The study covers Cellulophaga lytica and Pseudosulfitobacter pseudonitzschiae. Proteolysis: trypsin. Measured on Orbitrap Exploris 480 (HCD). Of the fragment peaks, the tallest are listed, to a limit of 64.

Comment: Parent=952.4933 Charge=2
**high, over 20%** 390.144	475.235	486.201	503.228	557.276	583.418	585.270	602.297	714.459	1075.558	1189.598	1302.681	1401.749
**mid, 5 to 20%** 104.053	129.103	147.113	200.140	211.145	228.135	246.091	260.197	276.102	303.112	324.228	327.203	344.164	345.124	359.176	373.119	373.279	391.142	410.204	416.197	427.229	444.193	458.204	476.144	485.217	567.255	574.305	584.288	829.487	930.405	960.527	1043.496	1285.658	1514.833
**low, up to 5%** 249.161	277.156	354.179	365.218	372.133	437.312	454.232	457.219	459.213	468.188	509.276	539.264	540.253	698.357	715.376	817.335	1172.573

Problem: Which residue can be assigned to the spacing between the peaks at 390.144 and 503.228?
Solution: Gap: 113.084 | Match: leucine or isoleucine (L/I) | Residue mass: 113.084

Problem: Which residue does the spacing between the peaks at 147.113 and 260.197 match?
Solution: A residue mass of 113.084, that of leucine or isoleucine (L/I), matches the observed gap of 113.084.

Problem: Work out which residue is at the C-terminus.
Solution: It is lysine (K).

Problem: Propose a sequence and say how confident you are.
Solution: SGMNLVINDMDMPLIIK 99%

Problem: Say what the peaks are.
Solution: 1302.68: y11, 1189.60: y10, 503.23: b5, 583.42: y5, 486.20: b5-NH3, 1401.75: y12, 390.14: b4, 602.30: b6, 585.27: b6-NH3, 714.46: y6, 475.24: a5, 1075.56: y9, 104.05: immonium M, 260.20: y2, 960.53: y8, 327.20: internal NLV, 574.31: a6, 228.14: internal NL, 246.09: internal MN, 147.11: y1, 373.12: b4-NH3, 829.49: y7, 276.10: b3, 324.23: internal PLI, 584.29: b6-H2O, 373.28: y3, 1514.83: y13, 485.22: b5-H2O, 211.15: internal PL, 200.14: internal NL-CO, 303.11: internal GMN, 359.18: internal MNL, 416.20: internal GMNL, 129.10: y1-H2O, 476.14: internal NDMD, 1285.66: y11-NH3, 698.36: b7-NH3, 715.38: b7, 372.13: b4-H2O, 437.31: internal PLII, 1172.57: y10-NH3

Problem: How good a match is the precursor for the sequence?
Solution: The m/z should be 952.4881 in theory, so the error is +5.4 ppm.

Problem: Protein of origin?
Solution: starch synthase (Celly_1050, F0RES4, Cellulophaga lytica), residues 64 to 80.